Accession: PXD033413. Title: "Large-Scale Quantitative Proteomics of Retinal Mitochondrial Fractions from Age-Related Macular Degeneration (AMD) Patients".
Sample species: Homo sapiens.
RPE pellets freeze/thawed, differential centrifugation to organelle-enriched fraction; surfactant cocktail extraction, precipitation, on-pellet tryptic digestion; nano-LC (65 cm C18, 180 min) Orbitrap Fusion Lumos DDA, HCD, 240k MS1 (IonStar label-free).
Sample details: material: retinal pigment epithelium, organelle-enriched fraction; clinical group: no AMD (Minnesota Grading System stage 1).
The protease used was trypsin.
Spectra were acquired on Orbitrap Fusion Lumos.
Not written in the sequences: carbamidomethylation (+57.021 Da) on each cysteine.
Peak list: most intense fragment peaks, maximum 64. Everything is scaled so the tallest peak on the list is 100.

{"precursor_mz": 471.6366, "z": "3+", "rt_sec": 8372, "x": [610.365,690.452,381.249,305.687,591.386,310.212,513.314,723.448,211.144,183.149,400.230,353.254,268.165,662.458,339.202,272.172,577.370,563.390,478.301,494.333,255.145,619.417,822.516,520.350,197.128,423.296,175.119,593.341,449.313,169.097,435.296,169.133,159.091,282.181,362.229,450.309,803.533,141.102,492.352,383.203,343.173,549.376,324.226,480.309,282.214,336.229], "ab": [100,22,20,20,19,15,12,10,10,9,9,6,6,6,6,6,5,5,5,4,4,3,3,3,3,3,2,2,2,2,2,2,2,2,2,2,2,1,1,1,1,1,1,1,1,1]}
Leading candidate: APVLPLVLPLQPR, 99%
Elemental formula: C68H117N17O15; Error: -2.5 ppm; Bonds covered: 11 of 12; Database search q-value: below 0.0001; Protein: Rod outer segment membrane protein 1 (ROM1, Q03395); Species: Homo sapiens; Precursor neutral mass: 1411.888 Da; Order not fixed by the main ion series: A1-P2
Interpreted peaks: [(610.365, "y5"), (690.452, "b7"), (381.249, "b4"), (305.687, "y5++"), (591.386, "b6"), (310.212, "int. PVL"), (513.314, "y4"), (723.448, "y6"), (211.144, "int. LP"), (183.149, "int. LP-CO"), (400.230, "y3"), (353.254, "a4"), (268.165, "b3"), (662.458, "a7"), (339.202, "int. PLQ"), (272.172, "y2"), (563.390, "a6"), (478.301, "b5"), (255.145, "y2-NH3"), (619.417, "int. PVLPLV"), (822.516, "y7"), (520.350, "int. PVLPL"), (197.128, "int. PV"), (423.296, "int. VLPL"), (175.119, "y1"), (593.341, "y5-NH3"), (169.097, "b2"), (169.133, "int. PV-CO"), (362.229, "y6++"), (450.309, "a5"), (803.533, "b8"), (141.102, "a2"), (383.203, "y3-NH3"), (324.226, "int. LPL")]